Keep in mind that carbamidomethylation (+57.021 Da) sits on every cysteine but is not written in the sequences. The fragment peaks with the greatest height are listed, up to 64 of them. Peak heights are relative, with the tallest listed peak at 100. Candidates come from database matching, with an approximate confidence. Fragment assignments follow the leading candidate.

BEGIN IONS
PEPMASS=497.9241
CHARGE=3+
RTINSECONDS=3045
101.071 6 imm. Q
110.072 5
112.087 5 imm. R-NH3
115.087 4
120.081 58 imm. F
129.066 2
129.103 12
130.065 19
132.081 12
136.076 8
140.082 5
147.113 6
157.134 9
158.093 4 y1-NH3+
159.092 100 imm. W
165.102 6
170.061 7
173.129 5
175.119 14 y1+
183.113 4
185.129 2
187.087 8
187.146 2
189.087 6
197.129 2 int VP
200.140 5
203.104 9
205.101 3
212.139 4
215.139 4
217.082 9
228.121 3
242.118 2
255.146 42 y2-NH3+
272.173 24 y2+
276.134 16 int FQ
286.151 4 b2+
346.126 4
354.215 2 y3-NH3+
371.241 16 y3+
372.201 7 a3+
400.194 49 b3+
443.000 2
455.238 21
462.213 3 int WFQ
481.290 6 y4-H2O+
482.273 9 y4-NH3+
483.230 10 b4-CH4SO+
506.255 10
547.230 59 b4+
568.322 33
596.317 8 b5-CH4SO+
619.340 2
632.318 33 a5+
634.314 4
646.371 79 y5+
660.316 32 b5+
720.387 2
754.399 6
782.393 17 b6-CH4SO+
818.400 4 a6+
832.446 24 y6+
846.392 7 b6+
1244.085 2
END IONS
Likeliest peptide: RENM[Oxidation]LWFQVPR
Match confidence: 99%
Calculated monoisotopic mass: 1490.7453 Da | Precursor mass error: +3.5 ppm | Intensity explained: 72% | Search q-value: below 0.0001 | Order taken from the database: R1-E2, F7-Q8

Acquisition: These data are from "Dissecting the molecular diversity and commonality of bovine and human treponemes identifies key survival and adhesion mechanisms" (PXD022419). Sample details: material: cell pellet. The proteins were cleaved with trypsin. The instrument was Q Exactive.